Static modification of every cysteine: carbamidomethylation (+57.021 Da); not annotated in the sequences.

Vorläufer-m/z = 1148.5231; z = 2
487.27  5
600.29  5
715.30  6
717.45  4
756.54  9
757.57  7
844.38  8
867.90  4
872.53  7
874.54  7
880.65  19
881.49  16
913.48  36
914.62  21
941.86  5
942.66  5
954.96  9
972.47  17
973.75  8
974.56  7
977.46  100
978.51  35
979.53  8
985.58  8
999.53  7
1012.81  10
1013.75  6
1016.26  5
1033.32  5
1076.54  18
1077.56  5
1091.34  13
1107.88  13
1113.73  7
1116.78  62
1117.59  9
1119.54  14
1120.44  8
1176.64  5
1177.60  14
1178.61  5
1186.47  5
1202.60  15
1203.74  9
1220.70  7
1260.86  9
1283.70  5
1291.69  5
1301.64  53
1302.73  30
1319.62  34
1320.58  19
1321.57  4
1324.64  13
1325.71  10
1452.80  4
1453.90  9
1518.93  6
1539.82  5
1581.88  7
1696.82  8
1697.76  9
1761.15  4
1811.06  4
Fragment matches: 977.46 [y8] | 1076.54 [y9] | 1177.60 [y10] | 1324.64 [y11] | 1452.80 [y12] | 1581.88 [y13] | 1696.82 [y14] | 1091.34 [y18++] | 600.29 [b5] | 715.30 [b6] | 844.38 [b7] | 972.47 [b8] | 1119.54 [b9] | 1220.70 [b10] | 1319.62 [b11] | 1202.60 [b10-H2O] | 1301.64 [b11-H2O] | 1291.69 [a11] | 978.51 [y8 iso1] | 1077.56 [y9 iso1] | 1120.44 [b9 iso1] | 1178.61 [y10 iso1] | 1203.74 [b10-H2O iso1] | 1302.73 [b11-H2O iso1] | 1320.58 [b11 iso1] | 1325.71 [y11 iso1] | 1697.76 [y14 iso1]
Likeliest peptide: DSFHLDEQFTVPVEM[+15.9949]MQAR [55%] / DSFHLDEQFTVPVEMM[+15.9949]QAR [40%]
The site of the modification is ambiguous.
Protein: Alpha-2-antiplasmin (SERPINF2, P08697)
Location: 253-271
Species: Homo sapiens
Precursor neutral mass: 2295.032 Da

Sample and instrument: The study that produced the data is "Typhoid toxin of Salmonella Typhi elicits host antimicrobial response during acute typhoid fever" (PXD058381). The analysed material came from Homo sapiens. Experimental condition: material: blood plasma, immunodepleted of 14 abundant proteins. The digesting enzyme was trypsin. The fragmentation method was CID, and the measurements were made on LTQ Orbitrap Elite. MS2 resolution: low (0.5 m/z tolerance).